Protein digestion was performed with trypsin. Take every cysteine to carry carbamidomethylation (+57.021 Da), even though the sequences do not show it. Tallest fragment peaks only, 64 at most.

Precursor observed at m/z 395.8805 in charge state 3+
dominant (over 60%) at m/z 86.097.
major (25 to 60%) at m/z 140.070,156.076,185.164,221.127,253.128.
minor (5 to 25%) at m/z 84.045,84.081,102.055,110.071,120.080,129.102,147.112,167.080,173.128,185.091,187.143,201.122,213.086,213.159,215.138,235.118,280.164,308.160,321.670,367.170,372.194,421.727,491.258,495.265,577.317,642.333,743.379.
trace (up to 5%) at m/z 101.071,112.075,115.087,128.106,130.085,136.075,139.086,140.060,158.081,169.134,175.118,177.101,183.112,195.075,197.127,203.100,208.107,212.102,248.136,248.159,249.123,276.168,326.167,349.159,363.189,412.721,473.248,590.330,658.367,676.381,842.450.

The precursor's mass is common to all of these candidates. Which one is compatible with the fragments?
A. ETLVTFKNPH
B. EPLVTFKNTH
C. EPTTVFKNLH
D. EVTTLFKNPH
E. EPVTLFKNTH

A = ETLVTFKNPH. Matches (b and y ions) = 11 for A, 1 for B, 2 for C, 7 for D and 2 for E.

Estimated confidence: 0.99
Ions assigned: 156.076 = y1, 253.128 = y2, 367.170 = y3, 495.265 = y4, 248.136 = y4^2, 642.333 = y5, 321.670 = y5^2, 743.379 = y6, 372.194 = y6^2, 842.450 = y7, 421.727 = y7^2, 235.118 = y2-H2O, 349.159 = y3-H2O, 363.189 = y6-H2O^2, 412.721 = y7-H2O^2, 213.086 = b2-H2O, 326.167 = b3-H2O, 102.055 = a1, 203.100 = a2, 173.128 = int VT-CO, 183.112 = int VT-H2O, 185.164 = int LV-CO, 187.143 = int TL-CO, 197.127 = int TL-H2O, 201.122 = int VT, 212.102 = int NP, 213.159 = int LV, 215.138 = int TL, 221.127 = int TF-CO, 249.123 = int TF, 276.168 = int FK, 491.258 = int TFKN, 84.045 = immonium E-H2O, 84.081 = immonium K-NH3, 86.097 = immonium L/I, 110.071 = immonium H, 120.080 = immonium F